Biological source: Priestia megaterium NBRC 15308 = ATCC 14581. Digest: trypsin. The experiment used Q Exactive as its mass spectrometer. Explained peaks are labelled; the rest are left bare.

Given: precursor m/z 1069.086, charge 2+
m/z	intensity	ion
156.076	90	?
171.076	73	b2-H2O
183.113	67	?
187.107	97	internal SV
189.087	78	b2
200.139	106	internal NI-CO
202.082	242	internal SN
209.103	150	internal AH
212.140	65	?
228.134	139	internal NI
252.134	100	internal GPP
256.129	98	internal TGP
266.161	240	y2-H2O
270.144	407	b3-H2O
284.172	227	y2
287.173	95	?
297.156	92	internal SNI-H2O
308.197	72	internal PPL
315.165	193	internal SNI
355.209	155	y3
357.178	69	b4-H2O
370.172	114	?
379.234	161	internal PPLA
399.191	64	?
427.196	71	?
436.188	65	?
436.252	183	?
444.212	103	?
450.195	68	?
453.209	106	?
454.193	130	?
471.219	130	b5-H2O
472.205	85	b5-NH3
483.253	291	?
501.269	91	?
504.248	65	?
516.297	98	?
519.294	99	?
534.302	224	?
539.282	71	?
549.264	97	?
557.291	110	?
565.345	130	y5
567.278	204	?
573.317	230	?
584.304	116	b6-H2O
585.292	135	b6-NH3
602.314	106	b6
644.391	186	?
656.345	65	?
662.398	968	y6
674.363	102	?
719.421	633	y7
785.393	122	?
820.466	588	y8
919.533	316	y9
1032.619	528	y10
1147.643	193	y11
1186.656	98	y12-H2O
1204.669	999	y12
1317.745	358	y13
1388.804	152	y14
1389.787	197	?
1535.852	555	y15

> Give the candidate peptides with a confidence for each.
1. TSVSNIFAIGDIVTGPPLAHK, high